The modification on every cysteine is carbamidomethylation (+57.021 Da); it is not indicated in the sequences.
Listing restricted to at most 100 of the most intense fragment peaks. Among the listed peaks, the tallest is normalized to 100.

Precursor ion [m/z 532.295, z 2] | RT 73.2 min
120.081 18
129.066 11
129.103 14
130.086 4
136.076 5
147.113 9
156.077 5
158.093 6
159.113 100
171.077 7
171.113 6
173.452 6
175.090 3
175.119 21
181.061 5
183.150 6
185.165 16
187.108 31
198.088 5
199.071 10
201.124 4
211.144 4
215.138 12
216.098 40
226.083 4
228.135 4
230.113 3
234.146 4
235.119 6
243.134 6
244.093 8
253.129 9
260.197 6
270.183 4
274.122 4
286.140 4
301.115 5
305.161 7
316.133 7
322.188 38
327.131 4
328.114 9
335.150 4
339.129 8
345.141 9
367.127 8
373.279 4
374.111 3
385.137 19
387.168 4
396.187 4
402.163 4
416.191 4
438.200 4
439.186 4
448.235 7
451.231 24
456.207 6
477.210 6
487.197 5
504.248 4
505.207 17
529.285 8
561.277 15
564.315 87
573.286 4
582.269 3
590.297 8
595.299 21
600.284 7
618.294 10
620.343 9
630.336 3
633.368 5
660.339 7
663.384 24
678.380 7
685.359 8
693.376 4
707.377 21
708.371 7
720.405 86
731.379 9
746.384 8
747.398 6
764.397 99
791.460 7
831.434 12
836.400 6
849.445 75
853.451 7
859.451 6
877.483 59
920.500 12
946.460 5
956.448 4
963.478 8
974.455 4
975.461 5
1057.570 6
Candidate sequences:
* SVIGSSCLIK (99%)
Bond coverage: 7 of 9 | Source protein: Translation initiation factor eIF2B subunit gamma (EIF2B3, Q9NR50) | Location: 373-382 | Residues whose order the peaks leave open: S1-V2, S6-C7
Explained peaks:
129.103	y1-H2O
130.086	y1-NH3
147.113	y1
159.113	a2
187.108	b2
260.197	y2
270.183	VIG internal
373.279	y3
620.343	y5
707.377	y6
746.384	y7-H2O
764.397	y7
877.483	y8
Looks chimeric with: TNEGVIEFR (2+), giving y1 175.119, b2 216.098, y2 322.188, b3 345.141, b4 402.163, y3 451.231, y4 564.315, y5 663.384, y6 720.405, y7 849.445

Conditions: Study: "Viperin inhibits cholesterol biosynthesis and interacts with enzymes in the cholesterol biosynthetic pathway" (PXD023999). The sample material stems from Homo sapiens. Sample conditions: strain: HEK293T; material: cells; genotype: 3x-FLAG-viperin overexpression; treatment: anti-FLAG pull-down; extract: anti-FLAG immunoprecipitation. The protein sample was treated with trypsin for digestion. The measurements used Orbitrap Fusion as the mass spectrometer and HCD for fragmentation.